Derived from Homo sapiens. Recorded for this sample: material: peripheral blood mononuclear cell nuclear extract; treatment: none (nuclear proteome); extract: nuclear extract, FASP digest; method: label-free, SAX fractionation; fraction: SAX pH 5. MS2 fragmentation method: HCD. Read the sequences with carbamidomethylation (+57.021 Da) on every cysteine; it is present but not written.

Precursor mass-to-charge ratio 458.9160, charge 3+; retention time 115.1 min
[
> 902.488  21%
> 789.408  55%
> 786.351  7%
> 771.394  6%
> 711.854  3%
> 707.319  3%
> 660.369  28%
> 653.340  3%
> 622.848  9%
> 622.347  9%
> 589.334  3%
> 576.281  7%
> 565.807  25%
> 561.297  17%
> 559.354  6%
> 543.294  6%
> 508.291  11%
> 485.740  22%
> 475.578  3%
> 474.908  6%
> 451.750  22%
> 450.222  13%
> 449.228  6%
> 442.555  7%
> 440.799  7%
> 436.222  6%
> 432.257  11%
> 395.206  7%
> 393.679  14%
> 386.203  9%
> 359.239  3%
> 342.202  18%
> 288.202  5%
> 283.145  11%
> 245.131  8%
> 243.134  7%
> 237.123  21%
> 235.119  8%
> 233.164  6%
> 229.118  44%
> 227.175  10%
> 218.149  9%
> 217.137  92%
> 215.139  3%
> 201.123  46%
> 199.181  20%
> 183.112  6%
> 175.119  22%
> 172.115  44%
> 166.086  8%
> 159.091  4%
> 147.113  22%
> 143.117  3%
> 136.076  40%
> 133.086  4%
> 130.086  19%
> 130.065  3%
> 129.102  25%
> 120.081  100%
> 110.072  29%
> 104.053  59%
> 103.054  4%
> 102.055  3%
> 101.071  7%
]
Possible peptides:
1) MIDLIEVEKER (99%)
Chemical formula: C59H103N15O20S | Calculated monoisotopic mass: 1373.7225 Da | Mass error: +2.7 ppm | Share of listed intensity explained: 41% | Protein match: Extended synaptotagmin-2 (ESYT2, A0FGR8) | Taxon: Homo sapiens | Precursor neutral mass: 1373.726 Da
Matched peaks: 217.137 = a2 | 104.053 = imm M | 789.408 = y6 | 660.369 = y5 | 565.807 = y9²⁺ | 451.750 = y7²⁺ | 175.119 = y1 | 902.488 = y7 | 342.202 = internal IDL | 561.297 = y4 | 432.257 = y3 | 508.291 = y8²⁺ | 622.848 = y10²⁺ iso1 | 386.203 = y6-H2O²⁺ | 622.347 = y10²⁺ | 245.131 = b2 | 395.206 = y6²⁺ | 771.394 = y6-H2O | 102.055 = imm E